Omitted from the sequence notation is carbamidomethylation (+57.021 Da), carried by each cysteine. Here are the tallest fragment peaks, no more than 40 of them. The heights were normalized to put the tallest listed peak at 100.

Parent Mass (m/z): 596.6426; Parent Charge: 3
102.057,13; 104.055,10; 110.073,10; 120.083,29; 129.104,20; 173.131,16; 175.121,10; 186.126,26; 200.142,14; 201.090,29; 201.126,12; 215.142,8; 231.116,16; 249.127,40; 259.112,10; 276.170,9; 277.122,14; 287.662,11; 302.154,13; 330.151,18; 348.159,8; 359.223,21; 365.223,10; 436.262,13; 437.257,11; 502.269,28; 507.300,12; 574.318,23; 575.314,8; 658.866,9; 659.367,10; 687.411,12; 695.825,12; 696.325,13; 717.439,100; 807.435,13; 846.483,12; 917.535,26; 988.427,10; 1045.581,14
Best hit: [Carbamyl]-MAGDRLDDAIIHYVR
Confidence in the match: 40%
Peaks accounted for:
y1: 175.121
y3: 437.257
y4: 574.318
y4²⁺: 287.662
y7²⁺: 436.262
y14²⁺: 807.435
b9: 988.427
imm. M: 104.055
imm. H: 110.073

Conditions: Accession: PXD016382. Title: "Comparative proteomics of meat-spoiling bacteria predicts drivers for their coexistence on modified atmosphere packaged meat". Proteolysis: trypsin. Precursors were fragmented using HCD; instrument: Q Exactive HF-X.